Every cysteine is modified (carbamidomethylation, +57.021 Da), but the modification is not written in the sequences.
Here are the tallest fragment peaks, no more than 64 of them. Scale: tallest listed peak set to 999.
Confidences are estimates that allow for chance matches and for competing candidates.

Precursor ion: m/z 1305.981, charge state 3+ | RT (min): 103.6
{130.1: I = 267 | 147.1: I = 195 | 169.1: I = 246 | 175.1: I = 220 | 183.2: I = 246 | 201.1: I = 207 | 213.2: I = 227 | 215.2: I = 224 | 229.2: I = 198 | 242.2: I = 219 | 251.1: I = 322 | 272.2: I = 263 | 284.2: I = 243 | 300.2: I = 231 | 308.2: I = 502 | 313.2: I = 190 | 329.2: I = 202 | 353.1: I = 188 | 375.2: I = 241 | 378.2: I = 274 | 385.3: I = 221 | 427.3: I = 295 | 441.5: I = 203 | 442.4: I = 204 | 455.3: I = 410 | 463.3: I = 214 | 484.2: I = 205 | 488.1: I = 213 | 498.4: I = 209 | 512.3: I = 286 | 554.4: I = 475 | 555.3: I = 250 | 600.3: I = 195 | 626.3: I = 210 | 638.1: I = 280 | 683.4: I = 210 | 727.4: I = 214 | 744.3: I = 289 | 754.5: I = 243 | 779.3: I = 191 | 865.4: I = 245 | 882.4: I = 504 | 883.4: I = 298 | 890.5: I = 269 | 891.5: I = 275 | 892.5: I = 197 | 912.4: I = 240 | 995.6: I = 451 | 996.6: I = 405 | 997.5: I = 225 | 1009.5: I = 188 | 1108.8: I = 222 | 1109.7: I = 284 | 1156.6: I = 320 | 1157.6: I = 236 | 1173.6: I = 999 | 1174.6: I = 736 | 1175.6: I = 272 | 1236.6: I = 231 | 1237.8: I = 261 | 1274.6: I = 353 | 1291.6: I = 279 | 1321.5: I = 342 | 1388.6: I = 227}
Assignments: 147.1 [y1 +K] | 375.2 [y3 +ID] | 512.3 [y4 +H] | 626.3 [y5 +N] | 727.4 [y6 +T] | 890.5 [y7 +Y] | 1173.6 [y10 +PAD] | 1274.6 [y11 +T] | 638.1 [y11++] | 308.2 [b3 +IGH] | 455.3 [b4 +F] | 554.4 [b5 +V] | 683.4 [b6 +E] | 754.5 [b7 +A] | 882.4 [b8 +Q] | 995.6 [b9 +I] | 498.4 [b9++] | 1108.8 [b10 +L] | 1236.6 [b11 +Q] | 1321.5 [b24++] | 130.1 [y1-NH3] | 1156.6 [y10-NH3] | 427.3 [a4] | 865.4 [y23+++ or b8-NH3] | 883.4 [b8 isotope] | 1157.6 [y10-NH3 isotope] | 1174.6 [y10 isotope]
First choice: IGHFVEAQILQSLGVDYVDESEVLTPADYTNHIDK [99%]
Modifications: none; Chemical formula: C175H267N43O59; Theoretical neutral mass: 3914.9214 Da; Cleavages seen: 17 of 34; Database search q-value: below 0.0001; Protein match: Pyridoxal 5'-phosphate synthase subunit PdxS (pdxS, A0QWG8); Taxon: Mycolicibacterium smegmatis; Order not fixed by the main ion series: I1-H3, S12-L24, P26-D28, I33-D34

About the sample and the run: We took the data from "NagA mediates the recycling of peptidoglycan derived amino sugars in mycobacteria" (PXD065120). The sample was obtained from Mycolicibacterium smegmatis. Conditions of this sample: material: whole cells; medium: Middlebrook 7H9; time: mid-exponential phase (OD600 0.8); genotype: wild type. Enzyme: trypsin. Instrument used: Orbitrap Fusion. Fragment masses are of low resolution, good to about 0.5 m/z.